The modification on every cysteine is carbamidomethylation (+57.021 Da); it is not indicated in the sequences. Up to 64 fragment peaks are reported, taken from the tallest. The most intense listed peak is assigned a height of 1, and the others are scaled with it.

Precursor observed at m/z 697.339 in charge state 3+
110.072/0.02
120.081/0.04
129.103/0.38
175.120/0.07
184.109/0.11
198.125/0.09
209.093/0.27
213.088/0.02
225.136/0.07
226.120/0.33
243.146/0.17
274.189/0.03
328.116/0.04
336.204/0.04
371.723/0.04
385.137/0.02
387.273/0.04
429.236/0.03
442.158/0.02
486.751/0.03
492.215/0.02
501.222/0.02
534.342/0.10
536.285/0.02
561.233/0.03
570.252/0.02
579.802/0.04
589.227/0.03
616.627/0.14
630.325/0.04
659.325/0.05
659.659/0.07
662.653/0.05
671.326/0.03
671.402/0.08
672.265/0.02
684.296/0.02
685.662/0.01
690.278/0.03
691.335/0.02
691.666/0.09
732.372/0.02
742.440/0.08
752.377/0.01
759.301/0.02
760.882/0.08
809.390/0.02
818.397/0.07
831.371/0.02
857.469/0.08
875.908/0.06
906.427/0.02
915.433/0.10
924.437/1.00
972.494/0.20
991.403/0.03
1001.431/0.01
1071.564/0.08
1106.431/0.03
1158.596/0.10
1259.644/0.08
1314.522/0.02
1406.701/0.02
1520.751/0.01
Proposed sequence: NKPDN[Deamidated]GGFTSVDDAHFLVR (very high)
Monoisotopic mass: 2088.9865 Da | Explained intensity: 76% | Organism: Homo sapiens | Residues whose order the peaks leave open: none
Annotation: 924.437 is y17^2, 226.120 is b2-17, 972.494 is y8, 243.146 is b2, 616.627 is y17^3, 534.342 is y4, 1158.596 is y10, 915.433 is y17-18^2, 691.666 is p-17^3, 1259.644 is y11, 1071.564 is y9, 742.440 is y6, 857.469 is y7, 760.882 is y14^2, 671.402 is y5, 175.120 is y1, 659.659 is y18^3 13C, 818.397 is y15^2, 225.136 is b2-18, 875.908 is y16^2, 659.325 is y18^3, 630.325 is y11^2, 328.116 is PDN[Deamidated] internal, 336.204 is y5^2, 579.802 is y10^2, 371.723 is y6^2, 120.081 is Imm-F, 387.273 is y3, 274.189 is y2, 486.751 is y8^2, 589.227 is PDN[Deamidated]GGF internal, 429.236 is y7^2, 110.072 is Imm-H, 691.335 is p-18^3, 442.158 is PDN[Deamidated]GG internal, 831.371 is b8, 385.137 is PDN[Deamidated]G internal, 213.088 is PD internal, 536.285 is y9^2, 1406.701 is y12, 732.372 is y13^2, 570.252 is b5, 501.222 is b10-18^2, 684.296 is b7, 809.390 is y15-18^2, 1001.431 is b10-18, 1520.751 is y14

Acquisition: Sampled organism(s): Homo sapiens. Conditions of this sample: clinical group: histologically normal; time: adult; material: liver; extract: basic reversed-phase peptide fractionation; method: basic reversed-phase fractionation, LTQ Orbitrap Velos; fraction: 01. Proteins were proteolysed with trypsin. The fragments were produced by HCD.